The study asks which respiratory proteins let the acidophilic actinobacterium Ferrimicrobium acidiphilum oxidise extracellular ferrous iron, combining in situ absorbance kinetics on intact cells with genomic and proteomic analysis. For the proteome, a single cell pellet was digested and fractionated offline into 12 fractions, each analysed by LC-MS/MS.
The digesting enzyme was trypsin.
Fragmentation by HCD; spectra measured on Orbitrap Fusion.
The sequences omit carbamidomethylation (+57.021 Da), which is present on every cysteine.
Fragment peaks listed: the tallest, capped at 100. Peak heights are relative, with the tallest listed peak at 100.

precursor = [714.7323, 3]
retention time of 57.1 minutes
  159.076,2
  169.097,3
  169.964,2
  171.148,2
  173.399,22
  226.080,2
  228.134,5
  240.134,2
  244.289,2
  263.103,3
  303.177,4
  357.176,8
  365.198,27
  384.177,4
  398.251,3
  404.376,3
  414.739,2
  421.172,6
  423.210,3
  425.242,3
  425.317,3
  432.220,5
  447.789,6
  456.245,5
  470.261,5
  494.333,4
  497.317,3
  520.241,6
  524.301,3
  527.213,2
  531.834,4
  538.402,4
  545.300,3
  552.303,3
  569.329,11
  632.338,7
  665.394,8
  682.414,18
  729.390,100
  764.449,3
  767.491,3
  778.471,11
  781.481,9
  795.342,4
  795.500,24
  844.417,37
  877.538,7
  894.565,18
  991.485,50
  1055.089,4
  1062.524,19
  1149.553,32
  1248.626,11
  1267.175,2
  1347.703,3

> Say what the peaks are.
  729.390 y6
  991.485 y8
  844.417 y7
  1149.553 y10
  365.198 y6 2+
  795.500 b7
  1062.524 y9
  894.565 b8
  682.414 b6
  569.329 b5
  1248.626 y11
  778.471 b7-NH3
  357.176 b3
  632.338 y5
  877.538 b8-NH3
  421.172 internal-SAFD
  432.220 y3
  470.261 b4
  456.245 internal-NELV
  228.134 b2
  303.177 y2
  552.303 b5-NH3
  263.103 internal-FD
  545.300 y4
  159.076 internal-SA

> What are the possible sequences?
* LNELVLLVVSAFDPSLEQR: 99%

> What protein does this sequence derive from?
TIGR04255 family protein (FEAC_19990, A0A0D8FTL0), residues 116 to 134.